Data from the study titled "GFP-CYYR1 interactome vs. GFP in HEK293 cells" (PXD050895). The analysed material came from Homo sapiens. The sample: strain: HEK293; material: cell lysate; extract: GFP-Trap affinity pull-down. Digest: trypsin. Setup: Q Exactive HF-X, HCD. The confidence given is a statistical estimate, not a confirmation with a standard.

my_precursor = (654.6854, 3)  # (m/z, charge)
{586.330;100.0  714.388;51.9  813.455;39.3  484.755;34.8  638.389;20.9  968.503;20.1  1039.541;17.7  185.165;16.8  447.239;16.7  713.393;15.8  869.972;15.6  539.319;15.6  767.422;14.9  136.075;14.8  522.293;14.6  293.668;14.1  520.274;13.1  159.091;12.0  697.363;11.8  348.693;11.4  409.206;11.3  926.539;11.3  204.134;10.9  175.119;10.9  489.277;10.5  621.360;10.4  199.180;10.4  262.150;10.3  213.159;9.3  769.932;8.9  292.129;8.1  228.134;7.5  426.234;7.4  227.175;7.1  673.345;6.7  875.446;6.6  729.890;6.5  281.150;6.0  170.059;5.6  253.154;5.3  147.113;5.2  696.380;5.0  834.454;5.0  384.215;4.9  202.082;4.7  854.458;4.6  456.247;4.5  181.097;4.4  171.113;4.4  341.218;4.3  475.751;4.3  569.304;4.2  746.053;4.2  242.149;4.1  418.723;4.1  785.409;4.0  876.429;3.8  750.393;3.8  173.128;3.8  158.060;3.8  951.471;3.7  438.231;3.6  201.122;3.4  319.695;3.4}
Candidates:
- LVYQIIEDAGNKGIWSR, likely
Observed mass: 1961.034 Da
Fragment annotation: 175.119 [y1], 262.150 [y2], 673.345 [y12^2], 729.890 [y13^2], 875.446 [y15^2], 213.159 [b2], 785.409 [y14-17^2], 185.165 [a2], 136.075 [imm(Y)], 159.091 [imm(W)]